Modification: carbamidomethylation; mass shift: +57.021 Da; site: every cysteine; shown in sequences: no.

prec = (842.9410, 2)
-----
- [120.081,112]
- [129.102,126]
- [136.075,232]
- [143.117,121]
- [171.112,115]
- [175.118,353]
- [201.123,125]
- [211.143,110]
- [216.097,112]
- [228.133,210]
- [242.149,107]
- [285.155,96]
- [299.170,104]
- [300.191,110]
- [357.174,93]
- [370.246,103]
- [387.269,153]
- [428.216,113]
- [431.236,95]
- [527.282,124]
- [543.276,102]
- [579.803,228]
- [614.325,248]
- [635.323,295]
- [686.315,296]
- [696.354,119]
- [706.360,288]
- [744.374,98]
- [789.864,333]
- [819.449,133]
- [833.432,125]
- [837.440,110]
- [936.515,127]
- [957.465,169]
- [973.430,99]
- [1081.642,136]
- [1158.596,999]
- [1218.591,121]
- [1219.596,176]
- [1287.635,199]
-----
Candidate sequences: {"AVGGLEPNQLAGFQQR": "99%"}
Modified residues: none; Molecular formula: C73H117N23O23; Calculated monoisotopic mass: 1683.8693 Da; Precursor mass error: -1.1 ppm; Intensity explained: 50%; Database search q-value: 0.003; Specificity: one end was not made by the enzyme; Residues whose order the peaks leave open: A1-V2, P7-Q9, G12-F13
Interpreted peaks:
  120.08 immonium F
  143.12 a_2
  171.11 b_2
  175.12 y_1
  228.13 b_3
  242.15 internal QL
  285.16 b_4
  357.17 internal GGLE
  431.24 y_3
  527.28 b_6
  579.80 y_10^2+
  635.32 y_5
  706.36 y_6
  819.45 y_7
  1158.60 y_10
  1287.64 y_11

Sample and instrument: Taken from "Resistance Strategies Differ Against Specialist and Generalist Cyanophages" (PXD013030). Experimental condition: organism: Synechococcus; treatment: cyanophage infection. The digestion used trypsin. MS/MS on Q Exactive, fragmentation by HCD.